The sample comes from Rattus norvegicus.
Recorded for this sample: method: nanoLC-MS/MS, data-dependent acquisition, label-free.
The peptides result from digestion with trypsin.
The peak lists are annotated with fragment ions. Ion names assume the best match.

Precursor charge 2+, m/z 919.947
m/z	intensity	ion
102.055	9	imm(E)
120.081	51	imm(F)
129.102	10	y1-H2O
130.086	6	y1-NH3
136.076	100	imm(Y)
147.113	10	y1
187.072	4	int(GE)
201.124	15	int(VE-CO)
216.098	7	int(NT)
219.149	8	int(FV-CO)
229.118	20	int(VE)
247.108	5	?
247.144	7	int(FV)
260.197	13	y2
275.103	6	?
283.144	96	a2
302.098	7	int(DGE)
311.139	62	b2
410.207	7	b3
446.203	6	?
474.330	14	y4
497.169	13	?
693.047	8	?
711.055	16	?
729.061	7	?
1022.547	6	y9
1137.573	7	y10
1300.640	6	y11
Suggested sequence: YFVEYDGENTFTILK (confidence 99%)
Mods: none
Theoretical neutral mass: 1837.8774 Da
Explained intensity: 88%
Cleavages seen: 8 of 14
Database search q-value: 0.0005
Neutral mass: 1837.879 Da